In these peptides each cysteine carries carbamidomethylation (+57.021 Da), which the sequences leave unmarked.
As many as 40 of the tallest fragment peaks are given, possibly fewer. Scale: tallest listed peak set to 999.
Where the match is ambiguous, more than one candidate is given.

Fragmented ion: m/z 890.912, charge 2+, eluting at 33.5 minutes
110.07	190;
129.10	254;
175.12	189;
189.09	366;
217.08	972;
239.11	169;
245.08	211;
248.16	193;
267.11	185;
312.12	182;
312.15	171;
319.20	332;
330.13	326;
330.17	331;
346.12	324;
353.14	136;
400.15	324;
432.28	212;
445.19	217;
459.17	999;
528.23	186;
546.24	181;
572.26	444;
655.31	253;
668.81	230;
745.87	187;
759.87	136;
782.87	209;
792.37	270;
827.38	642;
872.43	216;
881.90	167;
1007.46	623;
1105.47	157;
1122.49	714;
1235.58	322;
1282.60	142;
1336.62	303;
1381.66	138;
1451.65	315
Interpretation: SELDTIDSQHRVHED (0.99)
Modifications: none
Theoretical neutral mass: 1779.8024 Da
Explained intensity: 62%
Cleavages seen: 11 of 14
Source protein: Excitatory amino acid transporter 2 (SLC1A2, P43004)
Protein positions: 499-513
Precursor neutral mass: 1779.809 Da
Fragment assignments:
400.15 → y3 +HED
655.31 → y5 +RV
792.37 → y6 +H
1007.46 → y8 +SQ
1122.49 → y9 +D
1235.58 → y10 +I
1336.62 → y11 +T
668.81 → y11^2
1451.65 → y12 +D
782.87 → y13^2 +L
217.08 → b2 +SE
330.17 → b3 +L
445.19 → b4 +D
546.24 → b5 +T
1282.60 → b11
1381.66 → b12 +V
759.87 → b13^2 +H
245.08 → y2-H2O
1105.47 → y9-NH3
312.15 → b3-H2O
528.23 → b5-H2O
189.09 → a2
881.90 → precursor-H2O^2
239.11 → internal-HE-CO
267.11 → internal-HE
110.07 → H immonium

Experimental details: Material from Homo sapiens was analysed. Sample details: clinical group: histologically normal; time: adult; material: frontal cortex; extract: basic reversed-phase peptide fractionation; method: basic reversed-phase fractionation, LTQ Orbitrap Elite; fraction: 04. Fragment ions were generated by HCD.